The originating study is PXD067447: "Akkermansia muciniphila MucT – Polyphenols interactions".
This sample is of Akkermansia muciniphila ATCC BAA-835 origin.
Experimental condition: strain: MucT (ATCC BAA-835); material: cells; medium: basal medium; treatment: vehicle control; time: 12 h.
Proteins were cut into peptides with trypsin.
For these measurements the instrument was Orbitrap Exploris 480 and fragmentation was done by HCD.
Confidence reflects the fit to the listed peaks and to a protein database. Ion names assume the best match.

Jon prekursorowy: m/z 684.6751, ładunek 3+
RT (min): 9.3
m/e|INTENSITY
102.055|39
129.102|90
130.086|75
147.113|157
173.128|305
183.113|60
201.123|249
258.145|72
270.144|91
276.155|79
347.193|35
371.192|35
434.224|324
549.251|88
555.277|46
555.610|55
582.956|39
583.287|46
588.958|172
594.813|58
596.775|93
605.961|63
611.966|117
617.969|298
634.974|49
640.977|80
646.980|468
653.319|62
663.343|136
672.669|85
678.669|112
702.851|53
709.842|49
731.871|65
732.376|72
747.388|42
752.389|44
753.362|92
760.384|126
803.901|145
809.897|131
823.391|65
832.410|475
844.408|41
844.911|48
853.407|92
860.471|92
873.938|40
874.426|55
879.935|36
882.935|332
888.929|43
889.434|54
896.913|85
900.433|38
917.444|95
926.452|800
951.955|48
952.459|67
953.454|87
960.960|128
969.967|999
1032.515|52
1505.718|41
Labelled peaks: 147.113 is y1, 276.155 is y2, 347.193 is y3, 434.224 is y4, 549.251 is y5, 747.388 is y7, 860.471 is y8, 1032.515 is y10, 594.813 is y11^2, 663.343 is y12^2, 731.871 is y13^2, 760.384 is y14^2, 803.901 is y15^2, 832.410 is y16^2, 882.935 is y17^2, 588.958 is y17^3, 926.452 is y18^2, 617.969 is y18^3, 969.967 is y19^2, 646.980 is y19^3, 201.123 is b2, 596.775 is b12^2, 653.319 is b13^2, 702.851 is b14^2, 752.389 is b15^2, 809.897 is b16^2, 853.407 is b17^2, 888.929 is b18^2, 953.454 is b19^2, 129.102 is y1-18, 130.086 is y1-17, 258.145 is y2-18, 874.426 is y17-17^2, 917.444 is y18-18^2, 960.960 is y19-18^2, 183.113 is b2-18, 270.144 is b3-18, 371.192 is b4-18, 844.408 is b17-18^2, 879.935 is b18-18^2, 173.128 is a2, 678.669 is precursor-18^3, 102.055 is immonium E, 732.376 is y13^2 M+1, 844.911 is b17-18^2 M+1, 889.434 is b18^2 M+1
Best hit: ISSTGSGHHRGDLVVDSAEK
Confidence in the match: 99%
PTMs: none
Calculated mass: 2051.0032 Da
Precursor error: +0.1 ppm
Intensity explained: 87%
Bond coverage: 18 of 19
Species: Akkermansia muciniphila
Observed mass: 2051.003 Da